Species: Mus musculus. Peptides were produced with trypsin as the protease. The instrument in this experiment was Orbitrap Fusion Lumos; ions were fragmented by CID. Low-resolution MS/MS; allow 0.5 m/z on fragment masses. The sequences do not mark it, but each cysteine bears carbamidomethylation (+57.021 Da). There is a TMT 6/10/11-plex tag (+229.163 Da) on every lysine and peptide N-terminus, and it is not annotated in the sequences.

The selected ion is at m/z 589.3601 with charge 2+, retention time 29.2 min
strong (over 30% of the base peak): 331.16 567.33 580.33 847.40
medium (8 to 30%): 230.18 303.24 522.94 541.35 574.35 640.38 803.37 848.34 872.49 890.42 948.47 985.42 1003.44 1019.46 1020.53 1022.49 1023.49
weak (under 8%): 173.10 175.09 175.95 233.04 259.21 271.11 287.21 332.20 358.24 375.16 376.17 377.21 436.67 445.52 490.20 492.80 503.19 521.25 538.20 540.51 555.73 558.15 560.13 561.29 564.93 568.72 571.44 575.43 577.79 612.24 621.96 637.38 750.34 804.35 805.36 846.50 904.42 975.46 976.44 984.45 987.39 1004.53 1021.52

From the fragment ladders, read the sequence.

The precursor is at m/z 589.3601, its charge is 2+, and its neutral mass is 1176.706 Da.

y-ion series, C-terminus onward, starting at 19.018 (water plus a proton):
y1 175.09: +156.07 = R
y3 375.16: +200.07 = perhaps A + E, or L/I + S, or T + V (order unknown)
y4 538.20: +163.04 = Y
y5 637.38: +99.18 = V
y6 750.34: +112.96 = L/I
y7 847.40: +97.06 = P
End of the y ladder to MH+: 330.31 = T with the terminal +229.16

b ladder as read from the N-terminus, with a proton (1.007) as the base:
b1 331.16: +330.15 = T with the terminal +229.16
b3 541.35: +210.19 = perhaps L/I + P (order unknown)
b4 640.38: +99.03 = V
b5 803.37: +162.99 = Y
b6 890.42: +87.05 = S
b7 1003.44: +113.02 = L/I
Gap from the last b ion to MH+ - H2O: 156.26 = R

Answer: the peptide is TPLVYSLR, with calculated mass 1176.707 Da. Telling L from I takes more than these masses.

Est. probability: 0.99
Interpreted peaks: {"175.09": "y1+", "375.16": "y3+", "538.20": "y4+", "637.38": "y5+", "750.34": "y6+", "847.40": "y7+", "331.16": "b1+", "541.35": "b3+", "640.38": "b4+", "803.37": "b5+", "890.42": "b6+", "1003.44": "b7+", "271.11": "y2-NH3+", "521.25": "y4-NH3+", "872.49": "b6-H2O+", "985.42": "b7-H2O+", "303.24": "a1+", "580.33": "prec-H2O++", "804.35": "b5+ iso1", "848.34": "y7+ iso1", "1004.53": "b7+ iso1"}